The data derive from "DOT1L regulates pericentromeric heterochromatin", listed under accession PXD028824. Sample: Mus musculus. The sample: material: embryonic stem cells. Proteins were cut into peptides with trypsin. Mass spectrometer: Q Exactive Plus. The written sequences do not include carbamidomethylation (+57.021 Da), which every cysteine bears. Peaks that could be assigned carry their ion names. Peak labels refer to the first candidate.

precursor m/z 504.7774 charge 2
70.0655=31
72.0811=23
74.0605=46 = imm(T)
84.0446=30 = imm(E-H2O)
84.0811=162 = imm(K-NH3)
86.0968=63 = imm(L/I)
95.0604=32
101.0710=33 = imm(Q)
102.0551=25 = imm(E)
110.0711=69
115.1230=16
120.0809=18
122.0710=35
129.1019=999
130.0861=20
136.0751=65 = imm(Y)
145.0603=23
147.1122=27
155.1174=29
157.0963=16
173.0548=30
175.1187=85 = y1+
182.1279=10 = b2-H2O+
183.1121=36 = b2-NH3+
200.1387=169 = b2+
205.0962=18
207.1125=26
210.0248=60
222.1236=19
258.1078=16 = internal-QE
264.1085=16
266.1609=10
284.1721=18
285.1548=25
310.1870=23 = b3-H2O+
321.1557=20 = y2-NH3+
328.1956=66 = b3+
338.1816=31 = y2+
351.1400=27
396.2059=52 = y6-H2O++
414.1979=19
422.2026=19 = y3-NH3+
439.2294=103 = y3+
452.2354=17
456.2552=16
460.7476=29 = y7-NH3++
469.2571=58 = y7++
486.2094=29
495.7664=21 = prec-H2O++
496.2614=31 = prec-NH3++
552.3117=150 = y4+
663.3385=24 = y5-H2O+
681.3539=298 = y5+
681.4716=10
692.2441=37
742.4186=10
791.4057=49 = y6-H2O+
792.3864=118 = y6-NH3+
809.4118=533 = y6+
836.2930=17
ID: AKQEITYR [confident]
Molecular formula: C44H73N13O14
Error: +0.3 ppm
Share of listed intensity explained: 58%
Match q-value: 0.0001
Protein match: LINE-1 type transposase domain-containing protein 1 (L1td1, Q587J6)
Location: 697-704
Taxon: Mus musculus
Measured neutral mass: 1007.540 Da